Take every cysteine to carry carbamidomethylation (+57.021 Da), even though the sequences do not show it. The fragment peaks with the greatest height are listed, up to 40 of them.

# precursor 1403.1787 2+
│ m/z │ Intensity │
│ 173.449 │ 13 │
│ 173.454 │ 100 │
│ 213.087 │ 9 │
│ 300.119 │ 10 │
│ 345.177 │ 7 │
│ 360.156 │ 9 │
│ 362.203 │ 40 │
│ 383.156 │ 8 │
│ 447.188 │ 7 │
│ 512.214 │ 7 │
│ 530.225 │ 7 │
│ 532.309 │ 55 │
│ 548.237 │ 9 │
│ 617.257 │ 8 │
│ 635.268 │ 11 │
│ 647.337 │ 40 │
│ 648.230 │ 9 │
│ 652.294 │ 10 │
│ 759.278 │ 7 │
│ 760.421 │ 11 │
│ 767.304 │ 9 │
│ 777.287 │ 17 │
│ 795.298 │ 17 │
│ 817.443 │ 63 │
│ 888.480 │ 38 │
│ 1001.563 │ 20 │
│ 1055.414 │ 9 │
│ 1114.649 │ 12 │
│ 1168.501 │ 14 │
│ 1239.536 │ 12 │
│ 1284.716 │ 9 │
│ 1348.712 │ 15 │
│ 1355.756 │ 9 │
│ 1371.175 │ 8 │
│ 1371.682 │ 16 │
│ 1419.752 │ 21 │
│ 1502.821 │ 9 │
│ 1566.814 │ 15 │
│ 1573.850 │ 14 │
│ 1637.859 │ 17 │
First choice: FPDSTSCPYLAFASM(+15.99)LLAGIDGINTK
Confidence: 99%
Other contenders: -
Chemical formula: C125H193N29O40S2
Error: +1.0 ppm
Explained intensity: 80%
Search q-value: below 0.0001
Protein's organism: Sulfurospirillum multivorans
Observed mass: 2804.343 Da
Residues the ladder does not order: F1-D3, P8-Y9, S14-M15, G22-I23, N24-K26
Peaks accounted for: int(PD) at 213.09; int(PDS) at 300.12; y_3-NH3 at 345.18; b_3 at 360.16; y_3 at 362.20; b_4 at 447.19; b_5-H2O at 530.23; y_5 at 532.31; b_5 at 548.24; b_6-H2O at 617.26; b_6 at 635.27; y_6 at 647.34; int(PDSTSC) at 648.23; y_7 at 760.42; a_7 at 767.30; b_7-H2O at 777.29; b_7 at 795.30; y_8 at 817.44; y_9 at 888.48; y_10 at 1001.56; b_9 at 1055.41; y_11 at 1114.65; b_10 at 1168.50; b_11 at 1239.54; y_13-CH4SO at 1284.72; y_13 at 1348.71; y_14-CH4SO at 1355.76; p-CH4SO²⁺ at 1371.18; p-CH4SO²⁺ iso1 at 1371.68; y_14 at 1419.75; y_15-CH4SO at 1502.82; y_15 at 1566.81; y_16-CH4SO at 1573.85; y_16 at 1637.86

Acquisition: Species listed for the study: Sulfurospirillum multivorans and Sulfurospirillum cavolei NBRC 109482. Sample conditions: material: cells; extract: crude extract, short SDS gel cleanup. Protein cleavage by trypsin. The spectra come from Orbitrap Fusion, and fragmentation was by HCD.